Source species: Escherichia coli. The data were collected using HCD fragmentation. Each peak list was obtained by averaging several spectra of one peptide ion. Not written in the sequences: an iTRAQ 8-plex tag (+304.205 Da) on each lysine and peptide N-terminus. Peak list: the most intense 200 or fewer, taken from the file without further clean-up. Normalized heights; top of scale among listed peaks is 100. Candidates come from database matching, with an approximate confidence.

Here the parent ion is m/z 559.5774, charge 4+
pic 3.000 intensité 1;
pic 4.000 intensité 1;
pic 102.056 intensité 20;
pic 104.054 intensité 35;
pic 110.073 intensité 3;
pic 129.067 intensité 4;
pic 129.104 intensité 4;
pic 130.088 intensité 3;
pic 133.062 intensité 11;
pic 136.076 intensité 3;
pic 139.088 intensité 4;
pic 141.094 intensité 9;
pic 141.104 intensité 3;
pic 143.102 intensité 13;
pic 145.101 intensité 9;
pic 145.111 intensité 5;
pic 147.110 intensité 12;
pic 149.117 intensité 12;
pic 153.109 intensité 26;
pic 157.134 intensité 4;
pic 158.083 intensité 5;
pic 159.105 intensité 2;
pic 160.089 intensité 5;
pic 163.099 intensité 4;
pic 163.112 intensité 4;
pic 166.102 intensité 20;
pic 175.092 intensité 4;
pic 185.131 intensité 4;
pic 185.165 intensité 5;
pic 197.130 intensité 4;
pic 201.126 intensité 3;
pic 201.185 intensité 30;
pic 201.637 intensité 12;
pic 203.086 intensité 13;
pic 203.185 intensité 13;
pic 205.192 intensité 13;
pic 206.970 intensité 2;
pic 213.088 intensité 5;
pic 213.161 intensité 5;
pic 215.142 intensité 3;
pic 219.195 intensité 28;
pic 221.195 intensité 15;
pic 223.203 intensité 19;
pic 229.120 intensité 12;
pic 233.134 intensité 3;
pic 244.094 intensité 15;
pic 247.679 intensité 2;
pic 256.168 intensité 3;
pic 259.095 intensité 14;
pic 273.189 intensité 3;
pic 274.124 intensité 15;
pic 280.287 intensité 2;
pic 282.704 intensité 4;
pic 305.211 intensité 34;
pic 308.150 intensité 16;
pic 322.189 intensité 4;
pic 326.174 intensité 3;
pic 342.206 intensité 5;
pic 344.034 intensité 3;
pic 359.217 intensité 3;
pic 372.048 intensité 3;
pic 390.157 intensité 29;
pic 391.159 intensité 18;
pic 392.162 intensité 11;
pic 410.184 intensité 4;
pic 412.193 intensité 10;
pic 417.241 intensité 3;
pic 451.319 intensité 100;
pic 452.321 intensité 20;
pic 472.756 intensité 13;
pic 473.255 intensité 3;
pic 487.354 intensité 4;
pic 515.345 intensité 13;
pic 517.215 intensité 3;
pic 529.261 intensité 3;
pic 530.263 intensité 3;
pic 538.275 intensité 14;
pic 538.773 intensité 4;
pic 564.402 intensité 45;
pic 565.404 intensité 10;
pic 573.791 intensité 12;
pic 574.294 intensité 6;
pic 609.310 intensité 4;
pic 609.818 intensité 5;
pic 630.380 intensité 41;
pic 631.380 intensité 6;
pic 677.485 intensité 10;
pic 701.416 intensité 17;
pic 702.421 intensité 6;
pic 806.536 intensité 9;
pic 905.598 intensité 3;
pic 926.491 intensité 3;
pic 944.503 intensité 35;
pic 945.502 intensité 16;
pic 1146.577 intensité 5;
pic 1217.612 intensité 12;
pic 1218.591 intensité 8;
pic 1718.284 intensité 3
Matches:
* PLDAN[Deamidated]QMAALVELLK (99%)
Monoisotopic mass: 2234.2806 Da | Explained intensity: 45%
Peak labels:
y1	451.319
y2	564.402
y2²⁺	282.704
y3	677.485
y4	806.536
y5	905.598
b2	515.345
b3	630.380
b4	701.416
b6	944.503
b8	1146.577
b9	1217.612
b6-H2O	926.491
a2	487.354
internal-AAL	256.168
internal-MAA	274.124
internal-LVE	342.206
E immonium	102.056
M immonium	104.054
tag ion	305.211
y1 13C	452.321
y2 13C	565.404
b3 13C	631.380
b4 13C	702.421
b6 13C	945.502